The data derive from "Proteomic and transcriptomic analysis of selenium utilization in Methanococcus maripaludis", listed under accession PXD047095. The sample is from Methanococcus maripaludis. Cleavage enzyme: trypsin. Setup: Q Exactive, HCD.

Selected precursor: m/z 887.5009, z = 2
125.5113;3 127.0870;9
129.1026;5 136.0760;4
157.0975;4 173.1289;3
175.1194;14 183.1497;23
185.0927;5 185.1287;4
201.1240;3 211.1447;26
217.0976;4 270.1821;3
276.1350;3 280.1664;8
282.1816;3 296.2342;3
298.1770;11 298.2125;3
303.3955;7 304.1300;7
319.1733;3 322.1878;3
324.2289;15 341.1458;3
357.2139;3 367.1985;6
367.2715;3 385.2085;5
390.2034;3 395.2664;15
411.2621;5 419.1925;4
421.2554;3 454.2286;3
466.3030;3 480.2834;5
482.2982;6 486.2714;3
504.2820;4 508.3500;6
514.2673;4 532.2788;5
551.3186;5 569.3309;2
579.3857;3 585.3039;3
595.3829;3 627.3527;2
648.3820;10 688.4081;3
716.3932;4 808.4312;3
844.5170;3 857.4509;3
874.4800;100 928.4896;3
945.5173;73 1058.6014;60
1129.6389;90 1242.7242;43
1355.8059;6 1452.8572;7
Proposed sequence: FSSPIIALAPENIVFR (prob. 0.99)
Calculated mass: 1772.9825 Da | Precursor mass error: +2.7 ppm | Bond coverage: 11 of 15 | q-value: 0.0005 | Neutral mass: 1772.987 Da | Order not fixed by the main ion series: F1-S3, P10-E11, N12-I13
Peak identities:
125.5113;3 [none] 127.0870;9 [none]
129.1026;5 [none] 136.0760;4 [none]
157.0975;4 [internal SP-28] 173.1289;3 [none]
175.1194;14 [y1] 183.1497;23 [internal PI-28]
185.0927;5 [internal SP] 185.1287;4 [internal IA]
201.1240;3 [none] 211.1447;26 [internal PI]
217.0976;4 [b2-18] 270.1821;3 [none]
276.1350;3 [none] 280.1664;8 [internal SPI-18]
282.1816;3 [internal LAP] 296.2342;3 [none]
298.1770;11 [internal SPI] 298.2125;3 [internal IIA]
303.3955;7 [none] 304.1300;7 [b3-18]
319.1733;3 [none] 322.1878;3 [y2]
324.2289;15 [internal PII] 341.1458;3 [internal PEN]
357.2139;3 [none] 367.1985;6 [none]
367.2715;3 [none] 385.2085;5 [internal SSPI]
390.2034;3 [none] 395.2664;15 [internal PIIA]
411.2621;5 [internal SPII] 419.1925;4 [b4]
421.2554;3 [y3] 454.2286;3 [internal PENI]
466.3030;3 [none] 480.2834;5 [none]
482.2982;6 [none] 486.2714;3 [none]
504.2820;4 [a5] 508.3500;6 [internal PIIAL]
514.2673;4 [b5-18] 532.2788;5 [b5]
551.3186;5 [none] 569.3309;2 [none]
579.3857;3 [internal PIIALA] 585.3039;3 [none]
595.3829;3 [none] 627.3527;2 [b6-18]
648.3820;10 [y5] 688.4081;3 [a7]
716.3932;4 [b7] 808.4312;3 [none]
844.5170;3 [none] 857.4509;3 [y7-17]
874.4800;100 [y7] 928.4896;3 [y8-17]
945.5173;73 [y8] 1058.6014;60 [y9]
1129.6389;90 [y10] 1242.7242;43 [y11]
1355.8059;6 [y12] 1452.8572;7 [y13]